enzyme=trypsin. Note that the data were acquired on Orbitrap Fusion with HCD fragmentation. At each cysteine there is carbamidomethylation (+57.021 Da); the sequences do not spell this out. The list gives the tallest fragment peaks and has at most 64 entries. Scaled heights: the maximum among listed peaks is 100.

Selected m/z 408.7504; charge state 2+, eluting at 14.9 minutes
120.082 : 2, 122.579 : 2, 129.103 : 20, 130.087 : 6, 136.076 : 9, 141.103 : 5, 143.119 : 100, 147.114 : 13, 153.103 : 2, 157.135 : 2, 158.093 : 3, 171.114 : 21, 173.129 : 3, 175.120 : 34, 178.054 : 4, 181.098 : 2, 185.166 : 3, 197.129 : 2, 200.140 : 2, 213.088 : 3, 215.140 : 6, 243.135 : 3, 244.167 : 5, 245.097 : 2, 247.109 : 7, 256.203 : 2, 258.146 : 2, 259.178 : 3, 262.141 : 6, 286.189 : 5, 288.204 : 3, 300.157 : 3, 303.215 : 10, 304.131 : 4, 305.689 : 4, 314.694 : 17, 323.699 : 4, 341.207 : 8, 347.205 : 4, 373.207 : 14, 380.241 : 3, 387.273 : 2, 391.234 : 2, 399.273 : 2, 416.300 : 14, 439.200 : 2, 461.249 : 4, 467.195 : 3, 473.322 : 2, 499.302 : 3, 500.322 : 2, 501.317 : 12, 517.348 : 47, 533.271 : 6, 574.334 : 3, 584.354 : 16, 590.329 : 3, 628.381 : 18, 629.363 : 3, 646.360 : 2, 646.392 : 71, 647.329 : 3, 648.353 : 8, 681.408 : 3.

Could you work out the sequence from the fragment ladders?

Precursor at m/z 408.7504 and 2+, hence neutral mass 815.486 Da.

y series, read from the C-terminus, beginning at water plus a proton (19.018):
y1 175.120: +156.102 = R
y2 303.215: +128.095 = K
y3 416.300: +113.085 = L/I
y4 517.348: +101.048 = T
y5 646.392: +129.044 = E
Subtracting the last y ion from MH+: 170.10 = perhaps A + V, or G + L/I (order unknown)

Stepping through the b ions from the N-terminus, beginning from a proton (1.007):
b2 171.114: +170.107 = perhaps A + V, or G + L/I (order unknown)
b3 300.157: +129.043 = E

Putting the steps together: <gap 170.107>ETLKR. This is not a full sequence. Mass does not tell L from I, so L stands for either.

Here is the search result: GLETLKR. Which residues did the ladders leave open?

The gap of 170.107 is GL, calculated 170.106.
The peptide's calculated mass is 815.487 Da.

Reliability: 0.98
Annotated peaks: a(2) 143.12, y(5) 646.39, y(4) 517.35, y(1) 175.12, b(2) 171.11, y(5)-H2O 628.38, y(5)-H2O 2+ 314.69, y(3) 416.30, y(2) 303.22, TL internal 215.14, y(2)-NH3 286.19, y(5) 2+ 323.70, y(6) 2+ 380.24, LE internal 243.14, y(1)-NH3 158.09, y(5)-NH3 629.36, y(4) 2+ 259.18, b(3) 300.16, TL-H2O internal 197.13, b(2)-H2O 153.10, y(4)-NH3 500.32, y(3)-NH3 399.27